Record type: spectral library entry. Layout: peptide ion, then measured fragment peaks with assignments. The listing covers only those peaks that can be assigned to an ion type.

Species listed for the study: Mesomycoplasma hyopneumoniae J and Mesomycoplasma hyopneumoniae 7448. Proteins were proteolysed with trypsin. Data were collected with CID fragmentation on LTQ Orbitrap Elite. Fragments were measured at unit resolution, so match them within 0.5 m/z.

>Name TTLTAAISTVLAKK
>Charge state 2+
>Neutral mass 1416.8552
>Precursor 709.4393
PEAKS
298.22 [13] b(3)-H2O
346.28 [11] y(3)
459.34 [12] y(4)
470.37 [16] b(5)-H2O
501.33 [11] y(10)^2
541.26 [24] b(6)-H2O
551.78 [35] y(11)^2
559.37 [15] b(6)
608.46 [94] y(12)^2
654.36 [19] b(7)-H2O
659.40 [24] y(6)
700.38 [82] prec-H2O^2
746.53 [100] y(7)
859.64 [78] y(8)
930.63 [90] y(9)
1001.70 [77] y(10)
1102.78 [58] y(11)
1215.86 [15] y(12)
Estimated confidence: 0.99

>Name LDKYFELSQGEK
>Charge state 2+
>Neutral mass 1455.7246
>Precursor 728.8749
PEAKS
357.23 [16] b(3)
502.29 [17] b(4)-H2O
520.32 [37] b(4)
548.27 [34] y(5)
614.98 [100] y(10)^2
661.42 [26] y(6)
672.34 [17] y(11)^2
719.58 [81] prec-H2O^2
790.50 [48] y(7)
909.65 [26] b(7)
937.50 [92] y(8)
938.48 [24] y(8) isotope
996.58 [13] b(8)
1100.59 [80] y(9)
1310.70 [23] b(11)
Estimated confidence: 0.99

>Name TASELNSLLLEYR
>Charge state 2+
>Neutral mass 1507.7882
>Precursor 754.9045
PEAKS
338.20 [33] y(2)
467.25 [58] y(3)
580.36 [75] y(4)
581.39 [19] y(4) isotope
625.66 [18] y(10)^2
669.04 [42] y(11)^2
693.50 [70] y(5)
694.41 [28] y(5) isotope
746.09 [100] prec-H2O^2
798.44 [31] b(8)-H2O
806.58 [30] y(6)
893.62 [42] y(7)
894.60 [17] y(7) isotope
929.68 [24] b(9)
1007.68 [71] y(8)
1008.68 [23] y(8) isotope
1042.75 [21] b(10)
1120.77 [24] y(9)
Estimated confidence: 0.99

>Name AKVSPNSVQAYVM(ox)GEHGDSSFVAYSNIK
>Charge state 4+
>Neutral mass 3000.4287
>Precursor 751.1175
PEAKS
461.27 [14] y(4)
624.15 [75] y(5)
695.38 [88] y(6)
793.64 [51] b(23)^3
858.00 [14] b(16)^2
941.47 [13] y(8)
944.10 [17] b(18)^2
1022.21 [96] b(20)-H2O^2
1031.16 [32] b(20)^2
1104.77 [100] b(21)^2
1110.19 [22] y(20)^2
Estimated confidence: 0.98